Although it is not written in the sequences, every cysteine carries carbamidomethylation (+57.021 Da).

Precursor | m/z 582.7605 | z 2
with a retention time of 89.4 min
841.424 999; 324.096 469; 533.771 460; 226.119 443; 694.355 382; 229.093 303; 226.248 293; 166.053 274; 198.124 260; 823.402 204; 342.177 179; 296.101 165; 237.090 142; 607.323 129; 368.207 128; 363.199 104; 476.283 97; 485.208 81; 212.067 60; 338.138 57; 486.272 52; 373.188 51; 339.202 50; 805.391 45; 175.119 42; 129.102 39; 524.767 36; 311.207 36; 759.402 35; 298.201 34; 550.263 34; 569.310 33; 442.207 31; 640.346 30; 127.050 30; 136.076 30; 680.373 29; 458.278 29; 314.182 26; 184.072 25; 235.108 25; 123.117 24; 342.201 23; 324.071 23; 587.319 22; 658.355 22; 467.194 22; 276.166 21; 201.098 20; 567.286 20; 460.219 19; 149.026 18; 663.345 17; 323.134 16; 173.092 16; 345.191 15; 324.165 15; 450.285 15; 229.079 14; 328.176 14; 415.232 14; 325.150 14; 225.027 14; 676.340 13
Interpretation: S(ph)GVFSMISTR
Est. probability: 0.99
Molecular formula: C46H78N13O18PS
Calculated mass: 1163.5046 Da
Explained intensity: 54%
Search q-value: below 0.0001
Measured neutral mass: 1163.506 Da
Order taken from the database: S1-G2
Ion assignments: {"y1": 175.119, "y2": 276.166, "y3": 363.199, "y4": 476.283, "y5": 607.323, "y6": 694.355, "y7": 841.424, "b2": 225.027, "b3": 324.096, "y3-H2O": 345.191, "y6-H2O": 676.340, "b2-H3PO4": 127.050, "b3-H3PO4": 226.119, "b4-H3PO4": 373.188, "b5-H3PO4": 460.219, "a3": 296.101, "p-H3PO4++": 533.771, "internal FS": 235.108}

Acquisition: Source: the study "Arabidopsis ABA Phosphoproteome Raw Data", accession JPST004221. organism=Arabidopsis thaliana. Sample conditions: strain: Col-0; genotype: wild type; material: root; treatment: abscisic acid (ABA); dose: 50 µM; time: 0 min; extract: phosphopeptide enrichment (HAMMOC). Proteins were subjected to digestion with trypsin. Acquisition details: instrument Q Exactive, fragmentation HCD.